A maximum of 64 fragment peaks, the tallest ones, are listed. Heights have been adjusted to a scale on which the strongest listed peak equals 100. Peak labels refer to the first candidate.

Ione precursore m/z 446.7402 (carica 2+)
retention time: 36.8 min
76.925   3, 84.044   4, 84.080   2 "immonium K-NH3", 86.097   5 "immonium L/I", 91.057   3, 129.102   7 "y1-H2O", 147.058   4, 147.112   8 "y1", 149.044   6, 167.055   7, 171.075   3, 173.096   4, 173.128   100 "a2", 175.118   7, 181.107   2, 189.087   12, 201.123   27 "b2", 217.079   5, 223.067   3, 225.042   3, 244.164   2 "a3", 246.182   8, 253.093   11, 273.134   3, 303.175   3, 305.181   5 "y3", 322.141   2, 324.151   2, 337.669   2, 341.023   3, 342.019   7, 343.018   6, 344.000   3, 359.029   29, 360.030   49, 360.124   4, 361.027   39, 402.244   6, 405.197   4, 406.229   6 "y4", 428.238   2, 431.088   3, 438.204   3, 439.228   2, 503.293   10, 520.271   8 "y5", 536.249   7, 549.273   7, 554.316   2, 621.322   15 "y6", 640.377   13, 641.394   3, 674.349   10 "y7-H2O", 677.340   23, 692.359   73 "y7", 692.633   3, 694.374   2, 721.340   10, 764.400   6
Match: SIATNTGTK (0.99)
Formula: C36H65N11O15; Calculated monoisotopic mass: 891.4662 Da; Intensity explained: 44%; Backbone bonds with an ion: 6 of 8; Order not shown by the fragments: S1-I2, G7-T8

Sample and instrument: The digesting enzyme was trypsin. Ion dissociation was performed by HCD.